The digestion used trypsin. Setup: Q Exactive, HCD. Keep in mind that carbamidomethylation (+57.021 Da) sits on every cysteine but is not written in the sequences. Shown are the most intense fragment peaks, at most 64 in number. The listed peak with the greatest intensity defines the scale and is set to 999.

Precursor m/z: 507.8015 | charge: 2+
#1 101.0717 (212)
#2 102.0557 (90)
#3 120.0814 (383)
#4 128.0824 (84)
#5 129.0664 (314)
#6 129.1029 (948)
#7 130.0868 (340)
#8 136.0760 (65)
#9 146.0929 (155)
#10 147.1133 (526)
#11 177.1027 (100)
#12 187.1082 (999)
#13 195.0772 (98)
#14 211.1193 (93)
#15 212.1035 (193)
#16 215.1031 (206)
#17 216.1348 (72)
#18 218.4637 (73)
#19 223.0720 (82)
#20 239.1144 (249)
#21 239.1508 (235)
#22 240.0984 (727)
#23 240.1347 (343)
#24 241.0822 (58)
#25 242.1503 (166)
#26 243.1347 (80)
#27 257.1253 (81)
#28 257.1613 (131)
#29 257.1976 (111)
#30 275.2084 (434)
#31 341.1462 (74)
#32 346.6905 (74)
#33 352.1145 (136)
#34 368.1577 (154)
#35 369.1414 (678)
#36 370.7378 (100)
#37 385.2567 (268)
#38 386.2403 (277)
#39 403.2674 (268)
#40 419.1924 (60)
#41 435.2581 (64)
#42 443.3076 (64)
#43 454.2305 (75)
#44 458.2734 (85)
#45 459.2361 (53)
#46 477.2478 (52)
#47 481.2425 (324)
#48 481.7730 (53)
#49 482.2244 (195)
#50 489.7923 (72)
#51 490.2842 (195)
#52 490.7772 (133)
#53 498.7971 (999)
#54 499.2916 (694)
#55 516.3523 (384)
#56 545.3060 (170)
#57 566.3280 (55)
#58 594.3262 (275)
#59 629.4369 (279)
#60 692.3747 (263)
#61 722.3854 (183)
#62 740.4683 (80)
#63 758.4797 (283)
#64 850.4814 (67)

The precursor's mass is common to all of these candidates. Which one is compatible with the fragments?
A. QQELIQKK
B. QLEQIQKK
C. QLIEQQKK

Answer A: QQELIQKK. Count of matched b and y ions: 7 for A, 5 for B and 4 for C.

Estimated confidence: secure
Peak identities: 147.11 (y1+), 275.21 (y2+), 403.27 (y3+), 516.35 (y4+), 629.44 (y5+), 758.48 (y6+), 257.13 (b2+), 129.10 (y1-H2O+), 130.09 (y1-NH3+), 257.20 (y2-H2O+), 385.26 (y3-H2O+), 386.24 (y3-NH3+), 740.47 (y6-H2O+), 370.74 (y6-H2O++), 435.26 (y7-NH3++), 239.11 (b2-H2O+), 240.10 (b2-NH3+), 368.16 (b3-H2O+), 369.14 (b3-NH3+), 481.24 (b4-H2O+), 482.22 (b4-NH3+), 594.33 (b5-H2O+), 722.39 (b6-H2O+), 850.48 (b7-H2O+), 101.07 (a1+), 498.80 (p-H2O++), 499.29 (p-NH3++), 242.15 (IQ internal), 243.13 (EL internal), 257.16 (QK internal), 102.06 (E immonium)